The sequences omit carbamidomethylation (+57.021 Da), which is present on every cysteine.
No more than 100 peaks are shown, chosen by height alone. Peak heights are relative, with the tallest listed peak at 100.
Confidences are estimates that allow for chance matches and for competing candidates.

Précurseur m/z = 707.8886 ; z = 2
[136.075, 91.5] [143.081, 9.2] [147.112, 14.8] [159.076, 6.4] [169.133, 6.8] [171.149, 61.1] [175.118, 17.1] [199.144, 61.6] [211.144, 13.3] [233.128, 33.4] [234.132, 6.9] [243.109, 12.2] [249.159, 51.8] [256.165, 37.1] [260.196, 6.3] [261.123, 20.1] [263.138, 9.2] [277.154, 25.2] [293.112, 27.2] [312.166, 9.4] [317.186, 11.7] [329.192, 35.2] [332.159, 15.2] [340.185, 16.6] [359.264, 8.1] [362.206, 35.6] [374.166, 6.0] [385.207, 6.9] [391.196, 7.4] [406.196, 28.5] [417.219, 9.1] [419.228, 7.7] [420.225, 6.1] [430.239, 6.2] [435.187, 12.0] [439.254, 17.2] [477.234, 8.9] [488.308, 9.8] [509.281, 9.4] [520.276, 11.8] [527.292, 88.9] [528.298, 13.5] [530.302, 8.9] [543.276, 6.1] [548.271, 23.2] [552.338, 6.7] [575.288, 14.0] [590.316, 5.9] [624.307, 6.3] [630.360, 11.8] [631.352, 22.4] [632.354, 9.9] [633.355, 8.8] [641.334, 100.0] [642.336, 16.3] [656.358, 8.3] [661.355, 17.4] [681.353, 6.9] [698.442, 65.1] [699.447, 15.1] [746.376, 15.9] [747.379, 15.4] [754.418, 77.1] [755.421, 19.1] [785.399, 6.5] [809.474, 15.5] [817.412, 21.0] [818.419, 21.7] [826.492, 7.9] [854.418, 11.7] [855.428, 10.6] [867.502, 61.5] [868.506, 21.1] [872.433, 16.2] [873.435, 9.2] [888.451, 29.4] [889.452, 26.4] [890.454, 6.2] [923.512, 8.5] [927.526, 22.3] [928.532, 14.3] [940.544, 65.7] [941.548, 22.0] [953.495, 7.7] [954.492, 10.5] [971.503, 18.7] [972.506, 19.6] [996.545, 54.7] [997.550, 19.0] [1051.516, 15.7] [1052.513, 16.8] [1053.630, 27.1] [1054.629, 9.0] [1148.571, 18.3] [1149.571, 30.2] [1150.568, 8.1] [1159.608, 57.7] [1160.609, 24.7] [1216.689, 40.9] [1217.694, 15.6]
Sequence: AAIYELINPTPGR (firm)
PTMs: none
Monoisotopic mass: 1413.7616 Da
Share of listed intensity explained: 41%
Bond coverage: 10 of 12
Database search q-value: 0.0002
From protein: von Willebrand factor A domain-containing protein 7-like (LOC116307139, A0A6P8J0W6)
Position in protein: 430-442
Order taken from the database: P11-G12
Peaks accounted for:
ion	m/z
y6	641.334
imm(Y)	136.075
y5	527.292
y7	754.418
y8	867.502
y10	1159.608
y9	996.545
b3	256.165
y3	329.192
internal IYE	406.196
y10 13C	1160.609
b5	548.271
y8 13C	868.506
y7 13C	755.421
y9 13C	997.550
b6	661.355
y1	175.118
y6 13C	642.336
y5 13C	528.298
a5	520.276
y3-NH3	312.166
y5-H2O	509.281
b2	143.081
internal AIYE	477.234
a6	633.355
b4	419.228
y6-NH3	624.307
y4	430.239
Probable second peptide in the scan: KGEDLLESVPYAADTIQNR [z=3] - y3 417.219, y4 530.302, b5 543.276, y5 631.352, b6 656.358, y6 746.376, b7 785.399, y7 817.412, b8 872.433, y8 888.451, b9 971.503, y9 1051.516, y10 1148.571

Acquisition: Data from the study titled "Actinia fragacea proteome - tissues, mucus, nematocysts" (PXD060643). The sample was prepared from Actinia fragacea. Sample details: material: nematocysts; extract: SDT buffer protein extract, trypsin digest. For digestion, trypsin was used. MS/MS acquired on Q Exactive HF.